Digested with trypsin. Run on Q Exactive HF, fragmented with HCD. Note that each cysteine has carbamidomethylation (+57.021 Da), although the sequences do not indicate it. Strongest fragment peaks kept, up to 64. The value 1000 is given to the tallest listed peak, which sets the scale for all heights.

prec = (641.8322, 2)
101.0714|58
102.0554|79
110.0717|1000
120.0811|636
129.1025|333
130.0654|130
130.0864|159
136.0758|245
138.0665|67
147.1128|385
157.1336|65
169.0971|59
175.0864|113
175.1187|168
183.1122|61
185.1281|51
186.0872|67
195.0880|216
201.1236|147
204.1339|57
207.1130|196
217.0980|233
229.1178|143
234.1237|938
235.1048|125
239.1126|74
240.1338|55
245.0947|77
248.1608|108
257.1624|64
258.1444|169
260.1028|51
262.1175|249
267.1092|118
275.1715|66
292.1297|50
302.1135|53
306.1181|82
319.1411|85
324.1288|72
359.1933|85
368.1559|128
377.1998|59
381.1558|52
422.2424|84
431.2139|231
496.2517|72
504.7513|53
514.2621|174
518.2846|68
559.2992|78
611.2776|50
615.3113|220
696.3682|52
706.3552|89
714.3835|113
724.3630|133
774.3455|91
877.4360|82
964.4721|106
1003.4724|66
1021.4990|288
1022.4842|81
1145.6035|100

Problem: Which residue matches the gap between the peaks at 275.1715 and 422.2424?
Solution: Delta = 147.0709; match: phenylalanine (F) (residue mass 147.0684).

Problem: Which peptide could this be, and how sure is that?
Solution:
  HGETVSIHFQK - confident

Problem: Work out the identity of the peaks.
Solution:
  101.07 imm. Q
  102.06 imm. E
  110.07 imm. H
  120.08 imm. F
  129.10 y1-H2O
  130.09 y1-NH3
  147.11 y1
  195.09 b2
  257.16 y2-H2O
  258.14 y2-NH3
  275.17 y2
  306.12 b3-H2O
  324.13 b3
  422.24 y3
  431.21 b8(2+)
  504.75 b9(2+)
  559.30 y4
  611.28 b6
  696.37 a7
  706.36 b7-H2O
  724.36 b7
  1145.60 y10
Likely interfering peptide: NFGSYVTHETK [z=2] - y2 248.16, b2 262.12, b3 319.14, y4 514.26, y5 615.31, y6 714.38, y7 877.44, y8 964.47, y9 1021.50